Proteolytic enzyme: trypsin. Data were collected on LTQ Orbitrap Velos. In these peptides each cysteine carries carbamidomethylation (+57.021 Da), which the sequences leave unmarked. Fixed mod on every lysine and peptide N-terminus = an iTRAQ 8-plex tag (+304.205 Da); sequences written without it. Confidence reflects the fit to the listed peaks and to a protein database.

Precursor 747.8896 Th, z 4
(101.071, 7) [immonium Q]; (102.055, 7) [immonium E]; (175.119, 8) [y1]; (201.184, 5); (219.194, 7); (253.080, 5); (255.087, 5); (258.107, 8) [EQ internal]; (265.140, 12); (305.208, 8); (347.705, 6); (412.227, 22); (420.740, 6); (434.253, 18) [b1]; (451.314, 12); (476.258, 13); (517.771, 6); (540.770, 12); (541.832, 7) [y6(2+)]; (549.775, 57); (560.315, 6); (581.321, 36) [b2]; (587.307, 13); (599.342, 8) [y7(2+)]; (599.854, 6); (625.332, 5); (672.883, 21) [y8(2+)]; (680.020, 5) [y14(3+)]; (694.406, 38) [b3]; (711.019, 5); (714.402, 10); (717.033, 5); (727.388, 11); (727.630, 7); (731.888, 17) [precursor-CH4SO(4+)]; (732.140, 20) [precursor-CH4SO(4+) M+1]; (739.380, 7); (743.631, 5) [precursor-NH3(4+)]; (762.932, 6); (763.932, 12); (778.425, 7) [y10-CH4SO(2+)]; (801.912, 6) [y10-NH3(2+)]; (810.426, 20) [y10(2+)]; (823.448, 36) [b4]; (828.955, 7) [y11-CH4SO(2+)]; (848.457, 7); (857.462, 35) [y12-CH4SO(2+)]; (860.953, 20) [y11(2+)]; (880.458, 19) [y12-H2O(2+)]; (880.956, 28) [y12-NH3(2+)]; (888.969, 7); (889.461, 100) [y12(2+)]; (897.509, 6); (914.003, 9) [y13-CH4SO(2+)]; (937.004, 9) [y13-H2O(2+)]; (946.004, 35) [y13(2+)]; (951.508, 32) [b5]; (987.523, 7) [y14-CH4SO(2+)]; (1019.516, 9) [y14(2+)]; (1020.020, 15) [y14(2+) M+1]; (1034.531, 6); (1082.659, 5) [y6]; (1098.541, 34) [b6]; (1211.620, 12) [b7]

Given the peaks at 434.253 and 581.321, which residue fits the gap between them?
Delta = 147.068; match: phenylalanine (F) (residue mass 147.068).

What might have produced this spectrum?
{"EFLEQM[Oxidation]IGTQM[Oxidation]FDNFITKR": 0.99}

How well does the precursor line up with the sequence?
Theoretical m/z = 747.8909, thus error = -1.8 ppm.